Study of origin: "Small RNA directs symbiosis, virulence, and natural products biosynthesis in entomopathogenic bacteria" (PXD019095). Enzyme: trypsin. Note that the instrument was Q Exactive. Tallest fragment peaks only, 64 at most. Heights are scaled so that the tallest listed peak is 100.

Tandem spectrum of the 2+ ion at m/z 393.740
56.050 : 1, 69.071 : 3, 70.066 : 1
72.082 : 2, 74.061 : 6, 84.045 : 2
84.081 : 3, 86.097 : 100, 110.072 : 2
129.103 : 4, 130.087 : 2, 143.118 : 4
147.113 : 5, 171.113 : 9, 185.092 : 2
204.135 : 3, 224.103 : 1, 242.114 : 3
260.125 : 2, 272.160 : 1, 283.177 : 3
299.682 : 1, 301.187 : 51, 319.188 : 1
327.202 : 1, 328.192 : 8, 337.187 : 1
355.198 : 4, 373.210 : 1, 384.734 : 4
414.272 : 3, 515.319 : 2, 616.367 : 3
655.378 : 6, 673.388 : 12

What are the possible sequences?
IGTTIPGK
Match confidence: 0.99
Close rivals: none in contention

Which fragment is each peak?
86.097: imm. L/I
301.187: y3
673.388: y7
171.113: b2
328.192: y7-H2O²⁺
655.378: y7-H2O
74.061: imm. T
147.113: y1
143.118: a2
384.734: prec-H2O²⁺
355.198: b4-H2O
129.103: y1-H2O
242.114: int(GTT-H2O)
204.135: y2
616.367: y6
414.272: y4
283.177: y3-H2O
84.081: imm. K-NH3
515.319: y5
130.087: y1-NH3
260.125: int(GTT)
70.066: imm. P
299.682: y6-H2O²⁺
272.160: b3
373.210: b4

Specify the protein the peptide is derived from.
peptidase Do (GPY51_09035, A0A6L9JHY0), residues 335 to 342.

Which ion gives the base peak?
Peak m/z 86.097 -> imm. L/I: the immonium ion of leucine or isoleucine.

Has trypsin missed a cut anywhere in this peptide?
No missed cleavages.